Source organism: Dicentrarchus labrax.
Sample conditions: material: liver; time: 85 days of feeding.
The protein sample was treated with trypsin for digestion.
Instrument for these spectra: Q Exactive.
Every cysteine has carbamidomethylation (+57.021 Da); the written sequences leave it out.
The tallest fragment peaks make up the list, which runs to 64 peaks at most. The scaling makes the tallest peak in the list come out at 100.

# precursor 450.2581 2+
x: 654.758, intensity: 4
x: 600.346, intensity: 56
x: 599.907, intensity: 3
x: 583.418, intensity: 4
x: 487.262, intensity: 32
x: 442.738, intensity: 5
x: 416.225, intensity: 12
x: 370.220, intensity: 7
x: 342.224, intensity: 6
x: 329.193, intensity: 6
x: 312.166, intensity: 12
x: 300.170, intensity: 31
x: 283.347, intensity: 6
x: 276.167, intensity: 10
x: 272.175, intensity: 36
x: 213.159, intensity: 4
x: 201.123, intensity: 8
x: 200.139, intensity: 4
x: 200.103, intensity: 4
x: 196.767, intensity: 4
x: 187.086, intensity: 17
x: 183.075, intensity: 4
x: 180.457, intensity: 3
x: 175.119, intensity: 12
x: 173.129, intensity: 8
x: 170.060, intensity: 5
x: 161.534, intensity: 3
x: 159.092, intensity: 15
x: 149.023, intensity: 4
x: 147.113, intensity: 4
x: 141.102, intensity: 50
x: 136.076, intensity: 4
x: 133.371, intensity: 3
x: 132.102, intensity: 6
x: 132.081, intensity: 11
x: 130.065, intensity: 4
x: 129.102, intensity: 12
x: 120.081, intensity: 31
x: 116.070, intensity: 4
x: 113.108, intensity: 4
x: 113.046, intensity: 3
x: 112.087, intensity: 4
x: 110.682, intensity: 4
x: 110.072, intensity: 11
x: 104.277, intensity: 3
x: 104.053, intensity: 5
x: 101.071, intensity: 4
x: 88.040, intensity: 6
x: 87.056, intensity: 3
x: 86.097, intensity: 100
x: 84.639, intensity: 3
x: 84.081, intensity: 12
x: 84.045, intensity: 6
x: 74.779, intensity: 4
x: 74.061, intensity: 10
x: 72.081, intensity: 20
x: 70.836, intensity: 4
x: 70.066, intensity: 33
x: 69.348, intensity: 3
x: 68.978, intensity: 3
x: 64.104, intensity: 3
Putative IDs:
1) LWLASPGR	confident
Cleavages seen: 5 of 7
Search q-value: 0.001
Observed mass: 898.502 Da
Order not shown by the fragments: L1-W2, P6-G7
Fragment assignments: 70.066: imm. P, 86.097: imm. L/I, 112.087: imm. R-NH3, 159.092: imm. W, 175.119: y1, 200.103: y4-NH3 2+, 272.175: a2, 300.170: b2, 312.166: y3-NH3, 329.193: y3, 416.225: y4, 487.262: y5, 600.346: y6